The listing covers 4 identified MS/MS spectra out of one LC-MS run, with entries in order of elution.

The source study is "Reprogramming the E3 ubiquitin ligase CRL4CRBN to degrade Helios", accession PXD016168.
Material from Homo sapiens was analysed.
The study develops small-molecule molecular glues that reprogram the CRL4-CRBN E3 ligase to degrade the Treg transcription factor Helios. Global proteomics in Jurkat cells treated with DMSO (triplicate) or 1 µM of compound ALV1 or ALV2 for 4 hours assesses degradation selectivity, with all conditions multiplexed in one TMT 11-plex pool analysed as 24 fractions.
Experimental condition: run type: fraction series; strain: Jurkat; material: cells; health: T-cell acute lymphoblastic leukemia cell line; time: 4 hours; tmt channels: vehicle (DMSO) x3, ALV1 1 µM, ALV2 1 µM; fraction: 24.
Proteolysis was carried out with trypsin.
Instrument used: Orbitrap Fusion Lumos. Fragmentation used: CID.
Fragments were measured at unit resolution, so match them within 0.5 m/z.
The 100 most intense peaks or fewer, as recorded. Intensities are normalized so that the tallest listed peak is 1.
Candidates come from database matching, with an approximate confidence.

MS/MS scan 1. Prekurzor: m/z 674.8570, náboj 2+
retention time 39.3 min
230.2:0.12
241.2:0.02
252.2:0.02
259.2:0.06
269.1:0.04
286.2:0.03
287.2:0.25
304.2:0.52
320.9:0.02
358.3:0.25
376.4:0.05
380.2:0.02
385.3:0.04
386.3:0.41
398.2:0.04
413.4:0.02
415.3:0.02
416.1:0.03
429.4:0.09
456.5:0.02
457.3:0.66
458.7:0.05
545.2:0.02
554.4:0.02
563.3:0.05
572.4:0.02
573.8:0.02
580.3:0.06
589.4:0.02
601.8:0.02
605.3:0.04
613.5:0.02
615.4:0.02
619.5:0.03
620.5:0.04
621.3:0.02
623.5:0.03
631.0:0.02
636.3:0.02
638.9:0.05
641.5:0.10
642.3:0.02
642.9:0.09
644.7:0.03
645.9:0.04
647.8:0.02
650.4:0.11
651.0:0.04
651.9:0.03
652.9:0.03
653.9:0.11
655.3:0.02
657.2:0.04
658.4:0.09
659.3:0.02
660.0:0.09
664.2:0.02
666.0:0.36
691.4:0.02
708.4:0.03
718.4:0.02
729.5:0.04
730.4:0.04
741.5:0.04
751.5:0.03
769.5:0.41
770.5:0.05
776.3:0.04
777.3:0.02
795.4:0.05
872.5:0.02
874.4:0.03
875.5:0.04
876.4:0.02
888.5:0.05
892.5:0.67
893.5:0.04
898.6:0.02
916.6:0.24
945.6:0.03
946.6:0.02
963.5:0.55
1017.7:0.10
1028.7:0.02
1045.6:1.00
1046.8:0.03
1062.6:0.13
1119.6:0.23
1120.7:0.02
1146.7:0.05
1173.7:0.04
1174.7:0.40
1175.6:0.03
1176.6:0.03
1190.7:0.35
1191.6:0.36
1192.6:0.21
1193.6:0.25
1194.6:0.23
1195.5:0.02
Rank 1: [TMT6plex]-GVAPSQFEER 99%
Cleavages seen: 9 of 9; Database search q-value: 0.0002; Taxon: Homo sapiens; Measured neutral mass: 1347.699 Da
What each peak is: y2 304.2, y4 580.3, y5 708.4, y6 795.4, y6++ 398.2, y7 892.5, y8 963.5, y9 1062.6, b1 287.2, b2 386.3, b3 457.3, b5 641.5, b6 769.5, b7 916.6, b8 1045.6, b9 1174.7, y2-H2O 286.2, y4-NH3 563.3, y7-H2O 874.4, y7-NH3 875.5, y8-H2O 945.6, b5-H2O 623.5, b6-H2O 751.5, a1 259.2, a2 358.3, a3 429.4, a7 888.5, a8 1017.7, a9 1146.7, precursor-H2O++ 666.0, b5 isotope 642.3, b6 isotope 770.5, y7-NH3 isotope 876.4, y7 isotope 893.5, y8-H2O isotope 946.6, b8 isotope 1046.8, b9 isotope 1175.6

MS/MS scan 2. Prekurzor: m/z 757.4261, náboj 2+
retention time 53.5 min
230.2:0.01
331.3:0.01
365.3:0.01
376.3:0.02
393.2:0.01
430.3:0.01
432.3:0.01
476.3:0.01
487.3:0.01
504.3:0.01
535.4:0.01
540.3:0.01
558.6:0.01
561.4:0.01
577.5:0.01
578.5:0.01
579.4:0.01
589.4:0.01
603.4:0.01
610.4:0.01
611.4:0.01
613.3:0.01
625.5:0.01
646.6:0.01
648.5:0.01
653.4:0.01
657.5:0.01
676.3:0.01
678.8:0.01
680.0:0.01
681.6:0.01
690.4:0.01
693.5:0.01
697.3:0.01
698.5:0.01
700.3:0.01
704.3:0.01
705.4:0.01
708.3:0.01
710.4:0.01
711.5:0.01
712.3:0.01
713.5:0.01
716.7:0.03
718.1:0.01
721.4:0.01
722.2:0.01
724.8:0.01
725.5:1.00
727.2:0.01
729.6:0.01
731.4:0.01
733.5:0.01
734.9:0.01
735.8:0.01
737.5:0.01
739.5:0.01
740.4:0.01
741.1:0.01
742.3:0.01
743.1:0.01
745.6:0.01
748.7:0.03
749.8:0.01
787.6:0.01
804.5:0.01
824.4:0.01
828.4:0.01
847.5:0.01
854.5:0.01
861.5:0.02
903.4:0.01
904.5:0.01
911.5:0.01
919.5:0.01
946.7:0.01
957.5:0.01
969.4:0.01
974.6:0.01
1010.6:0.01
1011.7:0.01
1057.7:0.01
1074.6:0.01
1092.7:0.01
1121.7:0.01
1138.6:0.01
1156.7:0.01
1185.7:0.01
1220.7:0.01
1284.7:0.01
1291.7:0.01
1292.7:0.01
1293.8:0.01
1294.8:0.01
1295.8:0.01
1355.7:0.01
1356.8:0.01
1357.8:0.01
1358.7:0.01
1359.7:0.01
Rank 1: [TMT6plex]-YM[Oxidation]IGNSVQK[TMT6plex] 90%
Cleavages seen: 1 of 8; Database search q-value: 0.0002; Taxon: Homo sapiens; Measured neutral mass: 1512.838 Da
What each peak is: y6 861.5, precursor-H2O++ 748.7

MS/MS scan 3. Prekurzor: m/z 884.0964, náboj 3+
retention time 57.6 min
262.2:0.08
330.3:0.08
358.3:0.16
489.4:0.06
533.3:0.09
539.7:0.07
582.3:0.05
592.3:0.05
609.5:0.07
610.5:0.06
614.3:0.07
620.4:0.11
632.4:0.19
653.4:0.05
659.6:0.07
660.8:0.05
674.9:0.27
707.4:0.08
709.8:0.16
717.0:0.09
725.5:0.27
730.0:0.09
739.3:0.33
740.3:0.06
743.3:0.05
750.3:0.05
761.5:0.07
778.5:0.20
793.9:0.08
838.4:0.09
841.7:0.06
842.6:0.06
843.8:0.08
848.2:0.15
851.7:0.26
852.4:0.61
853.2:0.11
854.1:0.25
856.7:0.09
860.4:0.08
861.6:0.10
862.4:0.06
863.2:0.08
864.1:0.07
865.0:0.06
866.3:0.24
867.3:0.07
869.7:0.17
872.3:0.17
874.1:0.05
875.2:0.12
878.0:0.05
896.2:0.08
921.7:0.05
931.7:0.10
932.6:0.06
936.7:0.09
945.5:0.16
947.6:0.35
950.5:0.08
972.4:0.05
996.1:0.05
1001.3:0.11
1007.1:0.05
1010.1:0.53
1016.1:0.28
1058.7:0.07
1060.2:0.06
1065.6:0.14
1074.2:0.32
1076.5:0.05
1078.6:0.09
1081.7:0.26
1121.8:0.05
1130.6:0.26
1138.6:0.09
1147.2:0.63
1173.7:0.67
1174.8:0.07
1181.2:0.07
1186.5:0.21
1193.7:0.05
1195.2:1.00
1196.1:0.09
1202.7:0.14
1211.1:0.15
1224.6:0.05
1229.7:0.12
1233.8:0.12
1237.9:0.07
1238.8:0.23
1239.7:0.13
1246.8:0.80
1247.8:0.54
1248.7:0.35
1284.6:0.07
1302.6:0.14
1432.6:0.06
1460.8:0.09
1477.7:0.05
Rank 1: [TMT6plex]-QMMSATAQNREPESVEQLESR 99%
Cleavages seen: 19 of 20; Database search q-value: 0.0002; Taxon: Homo sapiens; Measured neutral mass: 2649.267 Da
What each peak is: y2 262.2, y5 632.4, y8 947.6, y9 1076.5, y10 1173.7, y11 1302.6, y12++ 730.0, y18++ 1016.1, y19++ 1081.7, y20++ 1147.2, b1 358.3, b2 489.4, b3 620.4, b4 707.4, b5 778.5, b7 950.5, b8 1078.6, b10++ 674.9, b11 1477.7, b11++ 739.3, b13++ 852.4, b14++ 896.2, b15++ 945.5, b16++ 1010.1, b17++ 1074.2, b18++ 1130.6, b19++ 1195.2, b20++ 1238.8, y5-H2O 614.3, b6-H2O 861.6, b16-H2O++ 1001.3, b20-H2O++ 1229.7, a1 330.3, a3 592.3, y10 isotope 1174.8

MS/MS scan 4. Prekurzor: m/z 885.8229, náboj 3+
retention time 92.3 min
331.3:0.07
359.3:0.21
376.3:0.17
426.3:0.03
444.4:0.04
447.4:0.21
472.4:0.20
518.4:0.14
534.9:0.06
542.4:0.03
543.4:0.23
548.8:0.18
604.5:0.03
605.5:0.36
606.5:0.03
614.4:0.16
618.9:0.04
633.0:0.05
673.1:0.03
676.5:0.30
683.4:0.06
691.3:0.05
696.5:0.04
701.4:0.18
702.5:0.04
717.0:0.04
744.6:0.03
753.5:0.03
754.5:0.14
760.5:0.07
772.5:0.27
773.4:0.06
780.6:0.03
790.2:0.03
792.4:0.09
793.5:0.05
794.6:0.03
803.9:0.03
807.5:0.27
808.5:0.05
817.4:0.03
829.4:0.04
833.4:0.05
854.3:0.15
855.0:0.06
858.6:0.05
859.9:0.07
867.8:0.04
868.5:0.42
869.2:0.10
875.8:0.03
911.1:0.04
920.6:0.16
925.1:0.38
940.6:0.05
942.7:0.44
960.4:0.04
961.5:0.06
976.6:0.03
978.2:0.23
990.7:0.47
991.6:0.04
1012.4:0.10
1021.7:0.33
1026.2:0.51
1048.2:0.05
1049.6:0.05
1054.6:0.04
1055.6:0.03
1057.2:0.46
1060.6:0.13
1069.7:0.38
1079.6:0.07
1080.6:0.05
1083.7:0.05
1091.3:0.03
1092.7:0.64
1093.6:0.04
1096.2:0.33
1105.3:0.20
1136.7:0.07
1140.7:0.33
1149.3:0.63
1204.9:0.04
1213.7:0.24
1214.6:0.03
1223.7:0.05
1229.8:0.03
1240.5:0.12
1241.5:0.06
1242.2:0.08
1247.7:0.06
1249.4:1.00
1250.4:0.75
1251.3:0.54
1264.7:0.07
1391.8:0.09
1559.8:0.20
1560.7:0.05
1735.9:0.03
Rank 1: [TMT6plex]-ELAASAPARPAPASSEIMASAAK[TMT6plex] 99%
Cleavages seen: 19 of 22; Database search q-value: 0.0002; Taxon: Homo sapiens; Measured neutral mass: 2654.447 Da
What each peak is: y1 376.3, y2 447.4, y3 518.4, y4 605.5, y5 676.5, y6 807.5, y7 920.6, y8 1049.6, y9 1136.7, y10 1223.7, y12 1391.8, y12++ 696.5, y14 1559.8, y14++ 780.6, y15++ 858.6, y17++ 942.7, y18++ 978.2, y19++ 1021.7, y20++ 1057.2, y21++ 1092.7, y22++ 1149.3, b1 359.3, b2 472.4, b3 543.4, b4 614.4, b5 701.4, b6 772.5, b8 940.6, b9++ 548.8, b11 1264.7, b11++ 633.0, b13++ 717.0, b16 1735.9, b16++ 868.5, b17++ 925.1, b18++ 990.7, b19++ 1026.2, b20++ 1069.7, b21++ 1105.3, b22++ 1140.7, b5-H2O 683.4, b6-H2O 754.5, b9-NH3 1079.6, b11-NH3 1247.7, b20-H2O++ 1060.6, b21-H2O++ 1096.2, a1 331.3, a2 444.4, y4 isotope 606.5, b5 isotope 702.5, b6 isotope 773.4, y6 isotope 808.5, b9-NH3 isotope 1080.6, y14 isotope 1560.7